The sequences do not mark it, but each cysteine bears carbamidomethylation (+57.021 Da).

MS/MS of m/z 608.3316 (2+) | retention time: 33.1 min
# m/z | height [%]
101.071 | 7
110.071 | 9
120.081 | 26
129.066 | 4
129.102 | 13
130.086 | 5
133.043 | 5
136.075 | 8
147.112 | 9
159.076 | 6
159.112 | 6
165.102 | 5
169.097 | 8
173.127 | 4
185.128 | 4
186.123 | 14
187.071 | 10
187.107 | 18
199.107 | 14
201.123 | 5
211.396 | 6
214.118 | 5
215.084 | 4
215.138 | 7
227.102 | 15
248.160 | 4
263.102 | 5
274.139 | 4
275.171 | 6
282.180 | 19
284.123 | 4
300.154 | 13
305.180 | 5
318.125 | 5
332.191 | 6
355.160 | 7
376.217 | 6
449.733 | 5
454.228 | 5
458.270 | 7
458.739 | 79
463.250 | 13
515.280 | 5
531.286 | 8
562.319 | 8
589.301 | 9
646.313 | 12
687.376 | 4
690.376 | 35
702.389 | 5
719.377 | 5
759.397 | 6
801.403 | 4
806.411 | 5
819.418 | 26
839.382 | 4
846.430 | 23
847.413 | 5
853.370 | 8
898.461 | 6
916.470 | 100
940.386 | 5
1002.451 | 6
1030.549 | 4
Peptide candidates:
* VSIPEGAVSAGTK, 0.99
Modifications: none; Intensity explained: 65%; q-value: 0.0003; Observed mass: 1214.649 Da; Order not fixed by the main ion series: V1-S2, G6-A7
Assignments: 101.07 [internal-GA-CO]; 129.07 [internal-GA]; 129.10 [y1-H2O]; 130.09 [y1-NH3]; 147.11 [y1]; 159.08 [internal-SA]; 159.11 [a2]; 169.10 [b2-H2O]; 173.13 [internal-SI-CO]; 187.07 [internal-EG]; 187.11 [b2]; 199.11 [internal-PE-CO]; 201.12 [internal-SI]; 227.10 [internal-PE]; 248.16 [y2]; 282.18 [b3-H2O]; 284.12 [internal-PEG]; 305.18 [y3]; 355.16 [internal-PEGA]; 376.22 [y4]; 449.73 [y10-H2O 2+]; 454.23 [internal-PEGAV]; 458.74 [y10 2+]; 463.25 [y5]; 515.28 [y11 2+]; 562.32 [y6]; 690.38 [y8]; 801.40 [y9-H2O]; 819.42 [y9]; 898.46 [y10-H2O]; 916.47 [y10]

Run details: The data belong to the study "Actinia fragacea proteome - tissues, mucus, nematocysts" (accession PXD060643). Species sampled: Actinia fragacea. Recorded for this sample: material: nematocysts; extract: SDT buffer protein extract, trypsin digest. The peptides come from proteins digested with trypsin. Which instrument? Q Exactive HF.